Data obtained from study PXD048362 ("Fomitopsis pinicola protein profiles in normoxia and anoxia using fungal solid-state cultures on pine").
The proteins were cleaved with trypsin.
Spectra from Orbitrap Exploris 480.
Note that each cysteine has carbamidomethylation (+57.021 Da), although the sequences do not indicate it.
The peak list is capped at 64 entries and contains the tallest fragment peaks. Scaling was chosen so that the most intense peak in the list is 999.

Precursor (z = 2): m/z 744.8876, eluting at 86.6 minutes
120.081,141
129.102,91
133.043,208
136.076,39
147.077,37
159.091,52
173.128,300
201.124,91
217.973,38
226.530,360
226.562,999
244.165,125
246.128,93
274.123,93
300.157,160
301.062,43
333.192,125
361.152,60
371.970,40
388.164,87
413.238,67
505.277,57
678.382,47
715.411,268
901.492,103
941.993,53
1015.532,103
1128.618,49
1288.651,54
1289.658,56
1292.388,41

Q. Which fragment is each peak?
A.
* 173.128 = a2
* 715.411 = y6
* 133.043 = imm(C(cam))
* 120.081 = imm(F)
* 244.165 = y2
* 901.492 = y7
* 1015.532 = y8
* 201.124 = b2
* 129.102 = y1-18
* 388.164 = internal-CLN
* 361.152 = b3
* 505.277 = y4
* 1289.658 = y10 M+1
* 1288.651 = y10
* 159.091 = imm(W)
* 1128.618 = y9

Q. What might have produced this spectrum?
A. TVCLNWPINFPK
Confidence in the match: very strong, 99%